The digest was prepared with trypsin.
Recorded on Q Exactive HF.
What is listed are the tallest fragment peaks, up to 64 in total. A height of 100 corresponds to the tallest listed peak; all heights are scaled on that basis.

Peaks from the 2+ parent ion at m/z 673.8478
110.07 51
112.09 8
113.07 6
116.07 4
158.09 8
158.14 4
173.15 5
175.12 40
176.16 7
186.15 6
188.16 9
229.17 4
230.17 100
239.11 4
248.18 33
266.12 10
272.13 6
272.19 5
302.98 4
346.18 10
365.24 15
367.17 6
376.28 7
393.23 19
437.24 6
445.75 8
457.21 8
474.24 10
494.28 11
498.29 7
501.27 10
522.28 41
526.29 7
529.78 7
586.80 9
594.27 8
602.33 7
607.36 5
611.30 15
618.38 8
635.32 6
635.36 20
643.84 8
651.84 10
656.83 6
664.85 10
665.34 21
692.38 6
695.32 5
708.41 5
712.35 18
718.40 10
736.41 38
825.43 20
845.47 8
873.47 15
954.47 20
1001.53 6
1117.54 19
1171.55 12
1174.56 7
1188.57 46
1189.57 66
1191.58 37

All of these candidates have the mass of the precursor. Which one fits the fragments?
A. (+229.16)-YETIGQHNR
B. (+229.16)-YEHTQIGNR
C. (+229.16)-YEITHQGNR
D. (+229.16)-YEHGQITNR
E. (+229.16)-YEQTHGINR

C = (+229.16)-YEITHQGNR.

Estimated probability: 99%
Interpreted peaks:
230.17  tag ion
110.07  imm. H
522.28  b2
175.12  y1
736.41  b4
665.34  parent-NH3^2
635.36  b3
954.47  y8
825.43  y7
393.23  b1
712.35  y6
611.30  y5
365.24  a1
873.47  b5
494.28  a2
664.85  parent-H2O^2
501.27  b6^2
266.12  internal-HQ
474.24  y4
718.40  b4-H2O
346.18  y3
586.80  b8^2
158.09  y1-NH3
457.21  y4-NH3
845.47  a5
112.09  imm. R-NH3
594.27  y5-NH3
529.78  b7^2
272.13  y2-NH3
367.17  internal-THQ
437.24  b5^2
1001.53  b6
708.41  a4
607.36  a3
695.32  y6-NH3
239.11  internal-TH